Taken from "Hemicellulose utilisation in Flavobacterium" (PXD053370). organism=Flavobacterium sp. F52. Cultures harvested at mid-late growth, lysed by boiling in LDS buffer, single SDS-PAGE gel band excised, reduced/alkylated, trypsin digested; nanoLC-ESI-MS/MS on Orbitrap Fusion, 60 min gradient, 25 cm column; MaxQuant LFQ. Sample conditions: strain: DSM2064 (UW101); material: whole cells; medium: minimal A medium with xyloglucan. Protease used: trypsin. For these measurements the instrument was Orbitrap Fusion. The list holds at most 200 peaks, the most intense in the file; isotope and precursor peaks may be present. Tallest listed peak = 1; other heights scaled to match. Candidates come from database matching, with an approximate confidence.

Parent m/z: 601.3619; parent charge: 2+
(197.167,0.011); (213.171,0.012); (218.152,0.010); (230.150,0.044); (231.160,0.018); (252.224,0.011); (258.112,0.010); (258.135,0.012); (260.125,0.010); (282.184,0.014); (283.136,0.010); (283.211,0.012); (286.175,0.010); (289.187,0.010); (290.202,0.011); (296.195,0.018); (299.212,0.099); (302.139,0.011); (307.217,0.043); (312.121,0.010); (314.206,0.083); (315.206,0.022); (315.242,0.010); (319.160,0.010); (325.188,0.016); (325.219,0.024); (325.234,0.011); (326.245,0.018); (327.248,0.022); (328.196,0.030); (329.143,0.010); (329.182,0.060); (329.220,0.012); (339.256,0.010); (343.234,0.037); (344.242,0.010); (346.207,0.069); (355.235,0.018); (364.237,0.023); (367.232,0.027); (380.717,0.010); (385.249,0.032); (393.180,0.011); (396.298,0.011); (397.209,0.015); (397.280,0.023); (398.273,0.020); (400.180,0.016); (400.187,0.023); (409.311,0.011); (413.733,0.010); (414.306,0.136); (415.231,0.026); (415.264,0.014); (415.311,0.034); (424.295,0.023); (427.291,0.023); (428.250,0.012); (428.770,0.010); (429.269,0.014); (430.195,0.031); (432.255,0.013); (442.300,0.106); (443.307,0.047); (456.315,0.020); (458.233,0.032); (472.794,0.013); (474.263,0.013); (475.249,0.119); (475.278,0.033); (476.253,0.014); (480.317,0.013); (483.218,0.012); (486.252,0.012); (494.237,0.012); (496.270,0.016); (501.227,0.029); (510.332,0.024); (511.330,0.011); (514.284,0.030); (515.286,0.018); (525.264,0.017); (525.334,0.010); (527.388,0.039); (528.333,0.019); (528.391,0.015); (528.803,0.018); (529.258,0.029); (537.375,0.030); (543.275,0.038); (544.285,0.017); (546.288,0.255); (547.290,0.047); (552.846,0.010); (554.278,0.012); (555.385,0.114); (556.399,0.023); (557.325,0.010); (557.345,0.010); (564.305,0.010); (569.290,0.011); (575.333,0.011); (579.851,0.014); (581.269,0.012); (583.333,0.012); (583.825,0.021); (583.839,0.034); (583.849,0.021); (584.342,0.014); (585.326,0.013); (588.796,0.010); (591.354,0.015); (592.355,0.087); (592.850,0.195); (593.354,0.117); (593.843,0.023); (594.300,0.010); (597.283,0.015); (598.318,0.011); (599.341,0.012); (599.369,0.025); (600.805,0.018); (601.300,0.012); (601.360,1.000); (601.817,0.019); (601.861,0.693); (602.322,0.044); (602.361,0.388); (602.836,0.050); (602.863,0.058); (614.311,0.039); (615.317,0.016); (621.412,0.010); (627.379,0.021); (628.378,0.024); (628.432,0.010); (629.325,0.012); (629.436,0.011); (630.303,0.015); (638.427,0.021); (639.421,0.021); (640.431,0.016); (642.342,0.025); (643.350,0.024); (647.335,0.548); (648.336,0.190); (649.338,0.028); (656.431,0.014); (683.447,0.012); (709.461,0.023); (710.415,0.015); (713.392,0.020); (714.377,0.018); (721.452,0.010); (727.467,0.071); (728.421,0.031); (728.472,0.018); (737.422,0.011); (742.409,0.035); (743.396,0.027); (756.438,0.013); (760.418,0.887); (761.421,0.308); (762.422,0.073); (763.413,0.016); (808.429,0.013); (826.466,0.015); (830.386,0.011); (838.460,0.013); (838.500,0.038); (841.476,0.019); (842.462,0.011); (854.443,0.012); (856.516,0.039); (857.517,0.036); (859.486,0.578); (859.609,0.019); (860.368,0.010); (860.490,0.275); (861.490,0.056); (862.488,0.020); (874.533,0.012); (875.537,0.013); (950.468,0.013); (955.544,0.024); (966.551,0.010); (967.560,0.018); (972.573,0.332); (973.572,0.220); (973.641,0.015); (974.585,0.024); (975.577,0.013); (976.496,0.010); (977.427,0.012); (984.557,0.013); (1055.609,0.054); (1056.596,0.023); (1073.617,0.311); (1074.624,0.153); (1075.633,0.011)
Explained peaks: y2 (218.152), b2 (230.150), int. LTA (286.175), int. TIV-H2O (296.195), int. TIV (314.206), int. TIV M+1 (315.206), a3 (315.242), b3-H2O (325.219), int. IVL (326.245), y3-H2O (328.196), int. AEQ (329.143), y3-NH3 (329.182), b3 (343.234), y3 (346.207), b7-H2O++ (355.235), b7++ (364.237), y7++ (380.717), int. AEQA (400.180), a4 (414.306), a4 M+1 (415.311), b4-H2O (424.295), int. TIVL (427.291), int. TAEQ (430.195), b4 (442.300), b4 M+1 (443.307), y4 (475.249), y4 M+1 (476.253), a5 (527.388), a5 M+1 (528.391), y10-NH3++ (528.803), y5-NH3 (529.258), b5-H2O (537.375), y5 (546.288), y5 M+1 (547.290), b5 (555.385), parent-H2O++ (592.355), parent-NH3++ (592.850), parent-NH3++ M+1 (593.354), parent++ (601.360), parent++ M+1 (601.861), parent++ M+2 (602.361), parent++ M+3 (602.863), y6-H2O (629.325), y6-NH3 (630.303), b6-H2O (638.427), y6 (647.335), y6 M+1 (648.336), y6 M+2 (649.338), b6 (656.431), b7-H2O (709.461), b7 (727.467), b7 M+1 (728.472), y7-H2O (742.409), y7-NH3 (743.396), y7 (760.418), y7 M+1 (761.421), y7 M+2 (762.422), b8-H2O (838.500), y8-H2O (841.476), y8-NH3 (842.462), b8 (856.516), b8 M+1 (857.517), y8 (859.486), y8 M+1 (860.490), y8 M+2 (861.490), y8 M+3 (862.488), y9-NH3 (955.544), b9-H2O (966.551), b9-NH3 (967.560), y9 (972.573), y9 M+1 (973.572), b9 (984.557), b10 (1055.609), y10-NH3 (1056.596), y10 (1073.617), y10 M+1 (1074.624), y10 M+2 (1075.633)
Leading candidate: KTIVLTAEQAK (prob. 99%)
Modifications: none
Calculated mass: 1200.7078 Da
Explained intensity: 80%
Observed mass: 1200.709 Da